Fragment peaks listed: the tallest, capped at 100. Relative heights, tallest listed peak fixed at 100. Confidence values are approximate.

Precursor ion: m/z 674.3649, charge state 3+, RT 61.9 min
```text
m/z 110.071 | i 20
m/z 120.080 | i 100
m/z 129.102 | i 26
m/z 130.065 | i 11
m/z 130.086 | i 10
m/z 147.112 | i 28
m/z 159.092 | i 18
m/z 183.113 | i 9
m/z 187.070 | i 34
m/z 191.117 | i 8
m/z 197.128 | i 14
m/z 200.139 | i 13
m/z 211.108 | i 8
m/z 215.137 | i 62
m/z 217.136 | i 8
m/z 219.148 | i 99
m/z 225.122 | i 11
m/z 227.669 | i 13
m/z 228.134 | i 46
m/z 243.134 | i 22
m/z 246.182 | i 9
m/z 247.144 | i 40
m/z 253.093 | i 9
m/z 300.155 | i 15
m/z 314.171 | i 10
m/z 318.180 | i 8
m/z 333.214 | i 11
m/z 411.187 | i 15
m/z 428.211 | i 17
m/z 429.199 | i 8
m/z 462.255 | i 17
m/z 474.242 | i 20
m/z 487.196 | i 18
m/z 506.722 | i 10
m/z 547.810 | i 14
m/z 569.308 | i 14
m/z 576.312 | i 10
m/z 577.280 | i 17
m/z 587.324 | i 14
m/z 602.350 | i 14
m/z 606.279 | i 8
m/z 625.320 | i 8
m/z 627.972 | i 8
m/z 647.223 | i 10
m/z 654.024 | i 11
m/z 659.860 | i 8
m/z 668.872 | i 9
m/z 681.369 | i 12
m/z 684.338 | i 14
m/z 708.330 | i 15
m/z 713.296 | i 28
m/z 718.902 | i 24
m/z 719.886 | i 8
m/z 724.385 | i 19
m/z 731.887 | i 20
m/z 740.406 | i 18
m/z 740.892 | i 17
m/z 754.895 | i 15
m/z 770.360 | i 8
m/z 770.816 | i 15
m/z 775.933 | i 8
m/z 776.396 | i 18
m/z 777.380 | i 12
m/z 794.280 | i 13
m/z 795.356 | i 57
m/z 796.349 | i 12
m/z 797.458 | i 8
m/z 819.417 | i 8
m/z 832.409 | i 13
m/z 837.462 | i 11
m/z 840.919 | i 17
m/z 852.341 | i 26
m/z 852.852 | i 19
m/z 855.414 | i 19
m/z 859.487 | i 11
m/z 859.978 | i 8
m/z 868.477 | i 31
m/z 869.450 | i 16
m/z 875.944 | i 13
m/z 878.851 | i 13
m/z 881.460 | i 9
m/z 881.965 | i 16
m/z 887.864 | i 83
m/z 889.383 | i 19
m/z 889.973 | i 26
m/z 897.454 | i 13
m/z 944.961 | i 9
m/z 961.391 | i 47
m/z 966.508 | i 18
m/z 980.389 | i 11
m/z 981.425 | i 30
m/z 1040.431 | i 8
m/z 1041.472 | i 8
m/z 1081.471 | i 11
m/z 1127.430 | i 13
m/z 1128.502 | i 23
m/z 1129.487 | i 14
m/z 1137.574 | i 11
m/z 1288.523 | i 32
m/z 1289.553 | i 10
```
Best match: EIGELTQLK[Carbamyl]ELHIQGNR
Probability correct: 90%
Modifications: carbamylation on K9
Chemical formula: C86H145N27O29
Theoretical neutral mass: 2020.0702 Da
Error: +1.3 ppm
Explained intensity: 19%
Cleavages seen: 10 of 16
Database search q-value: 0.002
Source protein: Ras suppressor protein 1 (RSU1, Q15404)
Position in protein: 175-191
Organism: Homo sapiens
Order taken from the database: E1-I2, T6-L8, Q14-R17
Annotation: 474.242 y4, 587.324 y5, 724.385 y6, 837.462 y7, 966.508 y8, 569.308 y9^2, 740.406 y12^2, 889.973 y15^2, 243.134 b2, 300.155 b3, 429.199 b4, 681.369 y11-NH3^2, 731.887 y12-NH3^2, 881.460 y15-NH3^2, 225.122 b2-H2O, 411.187 b4-H2O, 625.320 b6-H2O, 215.137 a2, 110.071 imm H, 881.965 y15-NH3^2+i

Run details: Organism: Homo sapiens. The sample: material: colon biopsy tissue; clinical group: severe ulcerative colitis; treatment: none (no infliximab history). enzyme=trypsin. The measurements used Orbitrap Exploris 480 as the mass spectrometer and HCD for fragmentation.